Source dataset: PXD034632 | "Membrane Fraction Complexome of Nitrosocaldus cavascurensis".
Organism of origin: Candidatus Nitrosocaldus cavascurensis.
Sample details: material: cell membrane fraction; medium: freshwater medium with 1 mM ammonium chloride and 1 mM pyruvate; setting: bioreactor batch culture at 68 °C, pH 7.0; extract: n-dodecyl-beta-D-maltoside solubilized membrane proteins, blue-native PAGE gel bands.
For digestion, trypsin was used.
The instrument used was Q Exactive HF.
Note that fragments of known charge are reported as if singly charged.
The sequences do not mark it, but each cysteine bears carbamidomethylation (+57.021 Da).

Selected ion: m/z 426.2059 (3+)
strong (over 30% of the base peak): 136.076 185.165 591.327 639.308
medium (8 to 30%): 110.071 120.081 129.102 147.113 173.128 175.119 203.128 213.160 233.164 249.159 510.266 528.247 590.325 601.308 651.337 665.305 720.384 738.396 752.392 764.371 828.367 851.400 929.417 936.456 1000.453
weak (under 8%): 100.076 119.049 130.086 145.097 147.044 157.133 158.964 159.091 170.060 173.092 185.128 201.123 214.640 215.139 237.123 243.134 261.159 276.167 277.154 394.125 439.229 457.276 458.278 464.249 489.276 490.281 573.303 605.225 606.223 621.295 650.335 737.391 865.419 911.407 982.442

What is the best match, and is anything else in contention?
YIATYHSM(+15.99)FK 99%

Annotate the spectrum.
147.11 [y1], 528.25 [y4], 665.31 [y5], 828.37 [y6], 929.42 [y7], 1000.45 [y8], 277.15 [b2], 129.10 [y1-H2O], 130.09 [y1-NH3], 464.25 [y4-CH4SO], 601.31 [y5-CH4SO], 764.37 [y6-CH4SO], 865.42 [y7-CH4SO], 911.41 [y7-H2O], 936.46 [y8-CH4SO], 982.44 [y8-H2O], 249.16 [a2], 110.07 [imm. H], 120.08 [imm. F], 136.08 [imm. Y]